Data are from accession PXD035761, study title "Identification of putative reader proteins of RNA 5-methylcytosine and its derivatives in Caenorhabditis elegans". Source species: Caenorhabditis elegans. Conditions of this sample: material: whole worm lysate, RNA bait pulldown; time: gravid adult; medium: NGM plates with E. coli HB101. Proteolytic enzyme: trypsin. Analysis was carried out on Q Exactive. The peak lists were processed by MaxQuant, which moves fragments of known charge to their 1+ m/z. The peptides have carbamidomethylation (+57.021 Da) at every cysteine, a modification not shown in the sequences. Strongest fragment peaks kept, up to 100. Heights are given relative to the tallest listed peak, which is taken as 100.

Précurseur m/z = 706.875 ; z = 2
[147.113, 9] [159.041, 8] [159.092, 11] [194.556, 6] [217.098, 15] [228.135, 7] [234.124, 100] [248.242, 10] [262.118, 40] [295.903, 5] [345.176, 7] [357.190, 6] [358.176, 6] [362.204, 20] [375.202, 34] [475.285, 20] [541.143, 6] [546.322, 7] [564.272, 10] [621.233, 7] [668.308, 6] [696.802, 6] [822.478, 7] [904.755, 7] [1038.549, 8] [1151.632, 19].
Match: NFLESYLAINTK
Confidence: high, 99%
Modifications: none | Elemental formula: C65H101N15O20 | Calculated monoisotopic mass: 1411.7347 Da | Cleavages seen: 7 of 11 | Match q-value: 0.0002 | Protein: AT-rich interactive domain-containing protein arid-1 (arid-1, A0A0K3AXH1) | Species: Caenorhabditis elegans | Measured neutral mass: 1411.735 Da | Order not fixed by the main ion series: N1-F2, E4-S5, Y6-L7, N10-T11
Assigned peaks:
m/z 147.113: y1
m/z 228.135: internal IN
m/z 234.124: a2
m/z 262.118: b2
m/z 345.176: y3-NH3
m/z 357.190: b3-H2O
m/z 358.176: b3-NH3
m/z 362.204: y3
m/z 375.202: b3
m/z 475.285: y4
m/z 546.322: y5
m/z 822.478: y7
m/z 1038.549: y9
m/z 1151.632: y10